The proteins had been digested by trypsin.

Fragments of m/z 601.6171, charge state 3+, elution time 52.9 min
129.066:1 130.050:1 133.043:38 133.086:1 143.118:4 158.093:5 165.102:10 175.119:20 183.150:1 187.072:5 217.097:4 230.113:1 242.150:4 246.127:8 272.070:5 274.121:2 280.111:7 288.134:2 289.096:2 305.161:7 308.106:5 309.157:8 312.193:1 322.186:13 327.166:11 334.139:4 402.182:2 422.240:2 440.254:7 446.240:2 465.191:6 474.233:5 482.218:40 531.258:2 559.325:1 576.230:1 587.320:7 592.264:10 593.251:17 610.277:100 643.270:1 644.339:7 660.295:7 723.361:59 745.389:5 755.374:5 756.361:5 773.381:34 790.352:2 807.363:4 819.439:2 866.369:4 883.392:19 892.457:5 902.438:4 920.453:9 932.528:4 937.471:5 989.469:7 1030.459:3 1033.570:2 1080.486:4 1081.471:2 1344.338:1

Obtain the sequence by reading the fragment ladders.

Neutral precursor mass: 1801.829 Da, from m/z 601.6171 at charge 3+.

y series, read from the C-terminus, beginning at water plus a proton (19.018):
y1 175.119: +156.101 = R
y2 322.186: +147.067 = F
y3 482.218: +160.032 = C(+57.02)
y4 610.277: +128.059 = Q
y5 723.361: +113.084 = L/I
y6 883.392: +160.031 = C(+57.02)
y7 1030.459: +147.067 = F
How far from the last y ion to MH+? 772.38 = residues not identified by this step

b series, read from the N-terminus, starting from a proton (1.007):
b? 312.193: +311.186 = residues not identified by this step
b? 440.254: +128.061 = Q
b? 587.320: +147.066 = F
b? 644.339: +57.019 = G
b? 773.381: +129.042 = E
b? 920.453: +147.072 = F
b? 1080.486: +160.033 = C(+57.02)

Putting the steps together: [311.186]QFGEFC[Carbamidomethyl]LQC[Carbamidomethyl]FR. This is not a full sequence. L = Leu or Ile.

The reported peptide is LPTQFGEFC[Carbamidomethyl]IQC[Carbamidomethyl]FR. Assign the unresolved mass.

311.186 = LPT (calculated 311.185)
Whole peptide: calculated 1801.828 Da, measured 1801.829.

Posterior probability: 99%
Fragment assignments: 175.119 is y1+, 322.186 is y2+, 482.218 is y3+, 610.277 is y4+, 723.361 is y5+, 883.392 is y6+, 1030.459 is y7+, 312.193 is b3+, 440.254 is b4+, 587.320 is b5+, 644.339 is b6+, 773.381 is b7+, 920.453 is b8+, 1080.486 is b9+, 158.093 is y1-NH3+, 305.161 is y2-NH3+, 465.191 is y3-NH3+, 592.264 is y4-H2O+, 593.251 is y4-NH3+, 866.369 is y6-NH3+, 422.240 is b4-H2O+, 755.374 is b7-H2O+, 756.361 is b7-NH3+, 902.438 is b8-H2O+, 183.150 is a2+, 559.325 is a5+, 745.389 is a7+, 892.457 is a8+, 187.072 is int. GE, 230.113 is int. TQ, 242.150 is int. IQ, 246.127 is int. C[Carbamidomethyl]I-CO, 274.121 is int. C[Carbamidomethyl]I, 280.111 is int. FC[Carbamidomethyl]-CO, 289.096 is int. QC[Carbamidomethyl], 308.106 is int. FC[Carbamidomethyl], 309.157 is int. PTQ-H2O, 327.166 is int. PTQ, 334.139 is int. FGE, 402.182 is int. C[Carbamidomethyl]IQ, 474.233 is int. PTQF, 531.258 is int. PTQFG, 660.295 is int. PTQFGE, 133.043 is imm C(cam), 1081.471 is b9+ iso1